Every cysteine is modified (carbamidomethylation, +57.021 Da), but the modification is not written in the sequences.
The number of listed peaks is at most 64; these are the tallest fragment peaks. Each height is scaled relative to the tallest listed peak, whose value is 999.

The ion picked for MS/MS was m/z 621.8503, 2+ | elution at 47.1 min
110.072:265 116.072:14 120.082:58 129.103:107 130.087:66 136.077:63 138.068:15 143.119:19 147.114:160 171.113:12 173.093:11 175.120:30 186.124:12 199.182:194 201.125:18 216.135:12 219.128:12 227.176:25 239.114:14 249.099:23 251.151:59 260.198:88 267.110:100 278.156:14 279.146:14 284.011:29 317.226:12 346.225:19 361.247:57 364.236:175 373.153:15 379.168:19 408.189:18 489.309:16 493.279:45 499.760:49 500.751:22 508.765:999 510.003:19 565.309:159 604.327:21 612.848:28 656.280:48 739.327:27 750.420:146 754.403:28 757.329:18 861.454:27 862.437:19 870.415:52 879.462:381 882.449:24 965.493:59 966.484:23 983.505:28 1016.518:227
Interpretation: ILHENFQTLK
Match probability: 0.99
Also possible: none found
Formula: C57H91N15O16
Bonds covered: 8 of 9
From protein: Cytoplasmic dynein 1 light intermediate chain 1 (DYNC1LI1, Q9Y6G9)
Location: 335-344
Order not fixed by the main ion series: N5-F6
Peak assignments: 110.07 -> immonium H | 120.08 -> immonium F | 129.10 -> y1-H2O | 130.09 -> y1-NH3 | 147.11 -> y1 | 199.18 -> a2 | 227.18 -> b2 | 239.11 -> int. HE-CO | 249.10 -> int. HE-H2O | 251.15 -> int. LH | 260.20 -> y2 | 267.11 -> int. HE | 346.23 -> b3-H2O | 361.25 -> y3 | 364.24 -> b3 | 489.31 -> y4 | 493.28 -> b4 | 499.76 -> y8-H2O++ | 508.77 -> y8++ | 565.31 -> y9++ | 612.85 -> p-H2O++ | 750.42 -> y6 | 754.40 -> b6 | 861.45 -> y7-H2O | 862.44 -> y7-NH3 | 879.46 -> y7 | 882.45 -> b7 | 965.49 -> b8-H2O | 966.48 -> b8-NH3 | 983.51 -> b8 | 1016.52 -> y8

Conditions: Sample organism: Homo sapiens. The method of fragmentation was HCD.